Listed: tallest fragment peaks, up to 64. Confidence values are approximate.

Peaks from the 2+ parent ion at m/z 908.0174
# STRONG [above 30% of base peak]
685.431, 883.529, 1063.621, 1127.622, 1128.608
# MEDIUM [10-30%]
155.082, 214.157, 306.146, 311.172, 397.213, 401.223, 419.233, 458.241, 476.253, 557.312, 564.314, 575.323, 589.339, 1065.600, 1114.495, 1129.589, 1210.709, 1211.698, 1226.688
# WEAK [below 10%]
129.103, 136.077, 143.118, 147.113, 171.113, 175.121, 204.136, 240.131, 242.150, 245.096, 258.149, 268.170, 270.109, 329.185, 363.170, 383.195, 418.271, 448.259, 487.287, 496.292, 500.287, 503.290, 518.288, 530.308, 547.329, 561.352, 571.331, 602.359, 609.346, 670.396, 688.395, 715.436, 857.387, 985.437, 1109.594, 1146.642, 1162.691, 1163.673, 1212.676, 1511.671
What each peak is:
147.113  y1
204.136  y2
418.271  y4
685.431  y7
883.529  y9
1127.622  y11
564.314  y11(2+)
1226.688  y12
670.396  y13(2+)
171.113  b2
258.149  b3
329.185  b4
476.253  b5
589.339  b6
688.395  b7
129.103  y1-18
1063.621  y11-64
1109.594  y11-18
1162.691  y12-64
240.131  b3-18
311.172  b4-18
458.241  b5-18
571.331  b6-18
143.118  a2
448.259  a5
155.082  internal PG
245.096  internal PM[Oxidation]
306.146  internal SAF
419.233  internal ISAF
Candidate: GISAFLVPM[Oxidation]PTPGLTLGK
Probability correct: 0.99
Modified residues: oxidation on M9 | Cleavages seen: 11 of 17 | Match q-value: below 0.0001 | Protein match: Short-chain specific acyl-CoA dehydrogenase, mitochondrial (ACADS, P16219) | Position in protein: 209-226 | Species: Homo sapiens | Precursor neutral mass: 1814.020 Da | Residues whose order the peaks leave open: G1-I2, P8-M9, P10-T11, P12-L14, T15-L16

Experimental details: Sample: Homo sapiens. Proteins were proteolysed with trypsin. Instrument used: Q Exactive HF. Fragmentation used: HCD.